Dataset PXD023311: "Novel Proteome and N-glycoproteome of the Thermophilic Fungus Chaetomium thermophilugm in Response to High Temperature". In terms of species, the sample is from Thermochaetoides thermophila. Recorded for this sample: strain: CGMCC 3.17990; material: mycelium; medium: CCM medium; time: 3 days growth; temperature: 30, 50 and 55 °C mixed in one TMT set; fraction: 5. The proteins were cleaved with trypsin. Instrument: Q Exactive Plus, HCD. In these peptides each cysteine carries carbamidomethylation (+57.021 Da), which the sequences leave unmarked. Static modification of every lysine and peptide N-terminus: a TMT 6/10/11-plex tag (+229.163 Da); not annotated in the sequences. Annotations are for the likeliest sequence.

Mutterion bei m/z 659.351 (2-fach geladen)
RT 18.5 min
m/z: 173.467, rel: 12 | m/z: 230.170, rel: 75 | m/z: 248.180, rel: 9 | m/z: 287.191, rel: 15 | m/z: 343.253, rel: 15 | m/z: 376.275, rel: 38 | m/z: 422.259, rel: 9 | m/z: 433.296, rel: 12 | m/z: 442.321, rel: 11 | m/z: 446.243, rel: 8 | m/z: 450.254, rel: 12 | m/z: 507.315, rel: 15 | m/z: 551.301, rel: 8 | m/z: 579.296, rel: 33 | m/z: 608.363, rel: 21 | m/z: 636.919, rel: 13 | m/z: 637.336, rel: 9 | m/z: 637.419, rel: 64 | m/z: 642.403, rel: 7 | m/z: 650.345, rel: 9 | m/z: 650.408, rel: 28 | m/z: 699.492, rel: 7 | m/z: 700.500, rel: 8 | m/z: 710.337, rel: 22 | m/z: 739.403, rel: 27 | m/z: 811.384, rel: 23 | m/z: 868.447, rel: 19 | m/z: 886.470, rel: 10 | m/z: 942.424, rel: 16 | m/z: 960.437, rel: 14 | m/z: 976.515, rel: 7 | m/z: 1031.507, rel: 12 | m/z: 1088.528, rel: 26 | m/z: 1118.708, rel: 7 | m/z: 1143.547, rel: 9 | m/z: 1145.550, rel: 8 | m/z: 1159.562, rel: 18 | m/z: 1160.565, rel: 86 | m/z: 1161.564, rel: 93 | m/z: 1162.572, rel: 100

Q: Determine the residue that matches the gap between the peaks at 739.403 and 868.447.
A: The residue mass of glutamate (E) is 129.043, which matches the gap of 129.044.

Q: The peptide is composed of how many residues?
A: Its length is 7 residues.

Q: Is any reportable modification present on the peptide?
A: Negative.

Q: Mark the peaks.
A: cleaved tag at 230.170, b1 at 287.191, y1 at 376.275, a2 at 422.259, b2 at 450.254, y2 at 507.315, a3 at 551.301, b3 at 579.296, y3 at 608.363, p-H2O++ at 650.345, b4 at 710.337, y4 at 739.403, b5 at 811.384, y5 at 868.447, b6 at 942.424, y6 at 1031.507

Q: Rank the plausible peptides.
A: GYEMTMK (99%)